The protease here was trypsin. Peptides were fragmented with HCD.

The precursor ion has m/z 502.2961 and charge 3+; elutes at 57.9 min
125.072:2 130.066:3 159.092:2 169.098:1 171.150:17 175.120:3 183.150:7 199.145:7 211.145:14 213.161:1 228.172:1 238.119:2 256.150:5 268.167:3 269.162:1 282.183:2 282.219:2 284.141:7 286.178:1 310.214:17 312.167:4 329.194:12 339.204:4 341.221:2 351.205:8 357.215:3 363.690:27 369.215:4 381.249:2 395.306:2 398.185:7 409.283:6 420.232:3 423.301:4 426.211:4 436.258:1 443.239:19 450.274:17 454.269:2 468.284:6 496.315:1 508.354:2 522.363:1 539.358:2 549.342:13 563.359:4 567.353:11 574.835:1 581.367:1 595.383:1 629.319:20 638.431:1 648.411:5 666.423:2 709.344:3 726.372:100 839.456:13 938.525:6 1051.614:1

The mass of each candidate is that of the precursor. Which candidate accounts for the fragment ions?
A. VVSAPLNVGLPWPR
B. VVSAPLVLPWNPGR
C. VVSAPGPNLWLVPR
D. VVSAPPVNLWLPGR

VVSAPLVLPWNPGR, choice B. b and y ion matches: 9 for A, 17 for B, 7 for C and 8 for D.

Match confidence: high, 99%
Annotation:
y1	175.120
y3	329.194
y4	443.239
y5	629.319
y6	726.372
y6^2+	363.690
y7	839.456
y7^2+	420.232
y8	938.525
y9	1051.614
y10^2+	574.835
b2	199.145
b3	286.178
b4	357.215
b5	454.269
b6	567.353
b7	666.423
y3-NH3	312.167
y4-NH3	426.211
y6-NH3	709.344
b3-H2O	268.167
b4-H2O	339.204
b5-H2O	436.258
b6-H2O	549.342
b7-H2O	648.411
a2	171.150
a6	539.358
a7	638.431
int AP	169.098
int PL-CO	183.150
int PL	211.145
int LV	213.161
int APL	282.183
int PW	284.141
int PLV	310.214
int SAPL	369.215
int APLV	381.249
int PWN	398.185
int PLVL	423.301
imm(W)	159.092